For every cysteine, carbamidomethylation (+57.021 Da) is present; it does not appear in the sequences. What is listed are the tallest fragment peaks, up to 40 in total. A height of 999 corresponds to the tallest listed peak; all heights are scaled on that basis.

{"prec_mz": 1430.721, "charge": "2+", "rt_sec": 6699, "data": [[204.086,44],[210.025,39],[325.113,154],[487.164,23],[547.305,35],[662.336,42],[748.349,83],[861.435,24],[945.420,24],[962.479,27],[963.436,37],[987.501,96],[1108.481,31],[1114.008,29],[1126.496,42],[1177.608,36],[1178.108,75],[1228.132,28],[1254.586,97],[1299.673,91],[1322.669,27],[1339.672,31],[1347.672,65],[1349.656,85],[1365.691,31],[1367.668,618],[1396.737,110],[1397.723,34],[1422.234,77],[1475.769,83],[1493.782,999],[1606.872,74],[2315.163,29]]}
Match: IYETPETEYKIPPPSKPLDDLSEAK (fairly confident)
Mods: none; Calculated monoisotopic mass: 2859.4430 Da; Bond coverage: 11 of 24; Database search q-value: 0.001; Neutral mass: 2859.427 Da
Marked peaks:
m/z 547.31: y5
m/z 662.34: y6
m/z 987.50: y9
m/z 1299.67: y12
m/z 1396.74: y13
m/z 1493.78: y14
m/z 1606.87: y15
m/z 1177.61: y21(2+)
m/z 1228.13: y22(2+)
m/z 963.44: b8
m/z 1126.50: b9
m/z 1254.59: b10
m/z 1367.67: b11
m/z 1475.77: y14-H2O
m/z 1365.69: y24-NH3(2+)
m/z 945.42: b8-H2O
m/z 1108.48: b9-H2O
m/z 1349.66: b11-H2O
m/z 1339.67: a11
m/z 1422.23: precursor-NH3(2+)
m/z 748.35: internal PETEYK
m/z 1178.11: y21(2+) isotope

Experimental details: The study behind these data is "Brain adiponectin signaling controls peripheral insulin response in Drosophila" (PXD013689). The sample material stems from Drosophila melanogaster. Sample details: material: whole larvae lysate; extract: anti-Myc immunoprecipitation. The proteins were cleaved with trypsin. The instrument was Q Exactive.